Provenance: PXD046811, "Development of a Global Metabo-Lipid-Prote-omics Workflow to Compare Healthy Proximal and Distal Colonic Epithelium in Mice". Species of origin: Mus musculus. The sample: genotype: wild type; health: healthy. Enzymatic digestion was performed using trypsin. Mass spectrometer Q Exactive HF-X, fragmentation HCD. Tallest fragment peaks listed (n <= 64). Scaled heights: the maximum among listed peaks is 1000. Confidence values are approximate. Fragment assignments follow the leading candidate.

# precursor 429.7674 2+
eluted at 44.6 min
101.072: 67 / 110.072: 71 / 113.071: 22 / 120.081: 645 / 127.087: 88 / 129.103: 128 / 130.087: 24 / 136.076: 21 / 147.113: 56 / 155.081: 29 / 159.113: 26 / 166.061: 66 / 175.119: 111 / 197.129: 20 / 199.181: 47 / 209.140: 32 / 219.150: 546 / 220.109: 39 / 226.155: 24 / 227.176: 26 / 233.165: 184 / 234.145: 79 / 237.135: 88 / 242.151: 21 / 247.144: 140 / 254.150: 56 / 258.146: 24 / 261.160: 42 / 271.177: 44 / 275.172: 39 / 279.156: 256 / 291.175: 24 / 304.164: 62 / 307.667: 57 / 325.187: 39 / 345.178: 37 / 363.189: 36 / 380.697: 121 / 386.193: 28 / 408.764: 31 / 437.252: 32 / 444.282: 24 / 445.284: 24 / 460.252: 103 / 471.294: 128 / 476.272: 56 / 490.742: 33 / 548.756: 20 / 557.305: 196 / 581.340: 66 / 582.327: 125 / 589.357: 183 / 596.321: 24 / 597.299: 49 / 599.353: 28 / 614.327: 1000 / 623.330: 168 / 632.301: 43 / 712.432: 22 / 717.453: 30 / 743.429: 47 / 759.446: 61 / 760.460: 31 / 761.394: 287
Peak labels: 147.113 y1, 234.145 y2, 363.189 y3, 476.272 y4, 589.357 y5, 717.453 y6, 712.432 b6, 129.103 y1-H2O, 130.087 y1-NH3, 345.178 y3-H2O
Suggested sequence: [Acetyl]-VKLIESK
Conf.: 90%
Other candidates: -
Modified residues: acetylation on the N-terminus | Error: -2.3 ppm | Matched intensity: 10% | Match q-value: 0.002 | Neutral mass: 857.520 Da | Stretches of unproven order: none
Probable second peptide in the scan: VFGPGVER, 2+, precursor 430.74. Ions: 175.119 y1, 247.144 b2, 304.164 b3, 460.252 y4, 557.305 y5, 614.327 y6, 761.394 y7